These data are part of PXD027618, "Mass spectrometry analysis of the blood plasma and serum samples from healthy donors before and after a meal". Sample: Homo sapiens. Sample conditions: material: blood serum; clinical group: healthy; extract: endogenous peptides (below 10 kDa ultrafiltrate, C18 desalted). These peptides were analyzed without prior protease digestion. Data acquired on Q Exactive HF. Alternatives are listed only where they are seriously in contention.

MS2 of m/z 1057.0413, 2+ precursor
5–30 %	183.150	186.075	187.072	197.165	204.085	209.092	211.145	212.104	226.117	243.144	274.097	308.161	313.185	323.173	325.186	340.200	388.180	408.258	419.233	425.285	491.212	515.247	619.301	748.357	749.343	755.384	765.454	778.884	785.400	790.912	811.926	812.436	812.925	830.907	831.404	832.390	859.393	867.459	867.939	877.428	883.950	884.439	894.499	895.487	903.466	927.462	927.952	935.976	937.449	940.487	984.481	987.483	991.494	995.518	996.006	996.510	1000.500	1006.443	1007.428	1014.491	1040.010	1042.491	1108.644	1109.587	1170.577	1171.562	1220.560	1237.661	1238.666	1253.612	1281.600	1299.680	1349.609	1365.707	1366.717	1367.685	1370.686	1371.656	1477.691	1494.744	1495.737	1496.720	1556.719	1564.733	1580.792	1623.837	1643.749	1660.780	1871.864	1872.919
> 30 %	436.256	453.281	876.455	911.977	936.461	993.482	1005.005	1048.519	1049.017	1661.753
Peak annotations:
491.21	y_5
619.30	y_6
748.36	y_7
1660.78	y_15
830.91	y_15++
935.98	y_17++
243.14	b_2
340.20	b_3
453.28	b_4
765.45	b_7
894.50	b_8
1108.64	b_10
1237.66	b_11
811.93	b_14++
859.39	y_8-NH3
1643.75	y_15-NH3
927.46	y_17-NH3++
984.48	y_18-NH3++
226.12	b_2-NH3
323.17	b_3-NH3
436.26	b_4-NH3
867.46	b_15-NH3++
995.52	b_18-H2O++
996.01	b_18-NH3++
425.29	a_4
1048.52	p-NH3++
313.19	internal PSK
325.19	internal NPL
515.25	internal EQEK
996.51	b_18-NH3++ iso1
1049.02	p-NH3++ iso1
1238.67	b_11 iso1
Interpretation: KNPLPSKETIEQEKQAGES (high, 99%)
Mods: none
Molecular formula: C89H149N25O34
Monoisotopic mass: 2112.0699 Da
Explained intensity: 35%
Bond coverage: 10 of 18
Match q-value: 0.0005
Protein's organism: Homo sapiens
Order not fixed by the main ion series: K1-N2, P5-K7, T9-I10, Q15-S19